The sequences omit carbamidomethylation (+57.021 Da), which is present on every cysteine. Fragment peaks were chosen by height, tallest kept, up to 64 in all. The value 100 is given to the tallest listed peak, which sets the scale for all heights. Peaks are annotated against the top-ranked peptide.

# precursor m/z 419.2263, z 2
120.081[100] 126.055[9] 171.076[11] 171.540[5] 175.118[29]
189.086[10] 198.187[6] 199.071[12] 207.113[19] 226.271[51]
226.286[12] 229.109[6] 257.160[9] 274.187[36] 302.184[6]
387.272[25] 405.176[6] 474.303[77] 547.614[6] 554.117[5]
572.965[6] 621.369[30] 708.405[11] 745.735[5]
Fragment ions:
ion	m/z
y1 +R	175.118
y2 +V	274.187
y3 +I	387.272
y4 +S	474.303
y5 +F	621.369
y6 +S	708.405
y2-NH3	257.160
y5-H2O²⁺	302.184
b2-H2O	199.071
a2	189.086
imm F	120.081
Candidate: ESFSIVR
Reliability: almost certain
Mods: none
Monoisotopic mass: 836.4392 Da
Precursor error: -1.4 ppm
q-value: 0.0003
Protein's organism: Chlamydomonas reinhardtii
Precursor neutral mass: 836.438 Da

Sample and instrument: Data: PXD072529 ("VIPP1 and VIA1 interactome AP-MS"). Species in the dataset: Synechocystis sp. PCC 6803 and Chlamydomonas reinhardtii. Digitonin lysis, anti-VIPP1 (Protein A Dynabeads) or anti-FLAG M2 immunoprecipitation, SDS-PAGE, in-gel reduction, alkylation and trypsin digestion; nano-LC C18 with Orbitrap Exploris 480 FAIMS DDA or Orbitrap Astral DIA. The sample: extract: co-immunoprecipitation eluate, in-gel trypsin digest. Cleaved with trypsin. MS2 fragmentation method: HCD.